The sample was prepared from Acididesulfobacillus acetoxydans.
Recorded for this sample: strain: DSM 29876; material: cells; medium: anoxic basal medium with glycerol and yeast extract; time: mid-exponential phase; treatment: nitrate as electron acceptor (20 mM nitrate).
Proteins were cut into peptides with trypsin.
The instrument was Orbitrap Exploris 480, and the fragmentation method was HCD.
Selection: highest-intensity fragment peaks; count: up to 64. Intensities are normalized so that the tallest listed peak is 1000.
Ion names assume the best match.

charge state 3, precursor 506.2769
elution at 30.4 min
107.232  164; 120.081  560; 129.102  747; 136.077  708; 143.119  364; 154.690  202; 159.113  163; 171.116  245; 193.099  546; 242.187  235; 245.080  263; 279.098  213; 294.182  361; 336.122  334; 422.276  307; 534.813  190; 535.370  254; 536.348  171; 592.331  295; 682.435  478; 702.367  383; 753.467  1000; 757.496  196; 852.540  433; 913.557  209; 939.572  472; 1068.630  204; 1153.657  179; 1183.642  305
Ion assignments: y2 at 294.182 | y3 at 422.276 | y4 at 535.370 | y5 at 682.435 | y6 at 753.467 | y7 at 852.540 | y8 at 939.572 | y9 at 1068.630 | y9++ at 534.813 | y10 at 1183.642 | y10++ at 592.331 | y12++ at 702.367 | b2 at 171.116 | y1-H2O at 129.102 | a2 at 143.119 | int LK at 242.187 | int DE at 245.080 | int YD at 279.098 | int GYD at 336.122 | F immonium at 120.081 | Y immonium at 136.077
Possible peptides:
1. LGYDESVAFLKFK (confidence 99%)
Molecular formula: C73H109N15O20
Precursor mass error: +7.6 ppm
Matched intensity: 82%
Backbone bonds with an ion: 11 of 12
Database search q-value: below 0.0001
From protein: Heme-binding protein A (DEACI_0294, A0A8S0W1P5)
Organism: Acididesulfobacillus acetoxydans
Measured neutral mass: 1515.809 Da
Stretches of unproven order: F12-K13